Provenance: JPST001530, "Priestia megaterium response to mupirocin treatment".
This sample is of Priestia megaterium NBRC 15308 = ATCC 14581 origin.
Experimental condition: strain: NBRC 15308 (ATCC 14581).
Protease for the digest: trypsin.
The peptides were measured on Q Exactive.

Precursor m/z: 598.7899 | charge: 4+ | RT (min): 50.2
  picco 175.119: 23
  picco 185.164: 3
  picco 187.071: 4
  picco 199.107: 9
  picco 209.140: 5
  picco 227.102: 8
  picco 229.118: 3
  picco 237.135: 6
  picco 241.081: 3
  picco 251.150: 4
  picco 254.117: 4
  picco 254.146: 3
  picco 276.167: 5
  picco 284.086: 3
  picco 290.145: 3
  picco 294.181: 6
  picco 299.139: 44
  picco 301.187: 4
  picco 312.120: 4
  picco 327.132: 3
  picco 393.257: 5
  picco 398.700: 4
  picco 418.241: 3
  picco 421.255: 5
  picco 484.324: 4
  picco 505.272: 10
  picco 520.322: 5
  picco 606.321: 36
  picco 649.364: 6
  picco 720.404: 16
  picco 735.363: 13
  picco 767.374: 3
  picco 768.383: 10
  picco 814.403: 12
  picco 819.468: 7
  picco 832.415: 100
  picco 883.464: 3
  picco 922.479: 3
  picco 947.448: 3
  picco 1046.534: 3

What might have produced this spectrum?
  YYGLLHVEAVNGEDPETSKDR	almost certain

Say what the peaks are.
832.42 -> y(7); 299.14 -> a(2); 606.32 -> y(5); 175.12 -> y(1); 735.36 -> y(6); 814.40 -> y(7)-H2O; 505.27 -> y(4); 199.11 -> PE-CO internal; 227.10 -> PE internal; 237.14 -> HV internal; 421.26 -> GLLH internal; 209.14 -> HV-CO internal; 251.15 -> LH internal; 187.07 -> GE internal; 947.45 -> y(8); 418.24 -> y(3); 327.13 -> b(2); 1046.53 -> b(9); 290.15 -> y(2); 229.12 -> VE internal

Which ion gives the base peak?
At m/z 832.415: y(7), corresponding to the last 7 residues (PETSKDR), charge 1+.

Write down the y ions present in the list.
y1, y2, y3, y4, y5, y6, y7 and y8.

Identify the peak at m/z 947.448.
The peak at m/z 947.448 is assigned to y(8), which represents the last 8 residues (DPETSKDR), charge 1+.

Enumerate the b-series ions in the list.
b2 and b9.